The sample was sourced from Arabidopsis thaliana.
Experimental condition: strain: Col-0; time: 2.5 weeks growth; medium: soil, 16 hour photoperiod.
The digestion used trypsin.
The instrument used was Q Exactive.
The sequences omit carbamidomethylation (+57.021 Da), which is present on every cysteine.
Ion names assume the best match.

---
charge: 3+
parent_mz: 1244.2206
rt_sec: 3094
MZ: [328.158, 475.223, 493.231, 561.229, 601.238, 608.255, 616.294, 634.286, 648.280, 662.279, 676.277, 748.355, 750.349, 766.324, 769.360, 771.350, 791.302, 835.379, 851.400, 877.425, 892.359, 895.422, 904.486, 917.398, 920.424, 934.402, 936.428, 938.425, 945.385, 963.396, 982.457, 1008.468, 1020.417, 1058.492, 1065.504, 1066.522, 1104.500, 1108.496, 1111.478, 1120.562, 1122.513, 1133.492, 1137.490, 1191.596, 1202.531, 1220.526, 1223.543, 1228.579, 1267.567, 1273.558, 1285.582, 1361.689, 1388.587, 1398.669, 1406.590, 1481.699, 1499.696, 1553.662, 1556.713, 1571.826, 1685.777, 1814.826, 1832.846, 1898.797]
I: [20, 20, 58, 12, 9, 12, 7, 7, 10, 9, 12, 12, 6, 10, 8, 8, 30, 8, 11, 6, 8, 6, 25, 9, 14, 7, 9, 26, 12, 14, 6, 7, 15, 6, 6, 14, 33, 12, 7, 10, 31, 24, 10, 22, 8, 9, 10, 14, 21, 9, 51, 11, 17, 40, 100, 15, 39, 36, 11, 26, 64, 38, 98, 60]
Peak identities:
m/z 493.231: y4
m/z 608.255: y5 +D
m/z 766.324: y7 +SA
m/z 936.428: y9 +GL
m/z 1108.496: y11 +TA
m/z 1223.543: y12 +D
m/z 1898.797: y18
m/z 851.400: b8
m/z 938.425: b9 +S
m/z 1122.513: b11 +PS
m/z 1285.582: b12 +Y
m/z 1398.669: b13 +L
m/z 1499.696: b14 +T
m/z 1556.713: b15 +G
m/z 1685.777: b16 +E
m/z 1832.846: b17 +F
m/z 475.223: y4-H2O
m/z 920.424: b9-H2O
m/z 1104.500: b11-H2O
m/z 1267.567: b12-H2O
m/z 1481.699: b14-H2O
m/z 1814.826: b17-H2O
m/z 676.277: internal-PGDYGW
Candidate sequences:
1. YLGPFSGESPSYLTGEFPGDYGWDTAGLSADPETF 90%
Mods: none | Chemical formula: C172H232N36O58 | Calculated monoisotopic mass: 3729.6311 Da | Precursor error: +2.4 ppm | Cleavages seen: 15 of 34 | Peptide ends: one end was not made by the enzyme | Residues whose order the peaks leave open: Y1-E8, P10-S11, P18-W23, T25-A26, G27-L28, S29-A30, P32-F35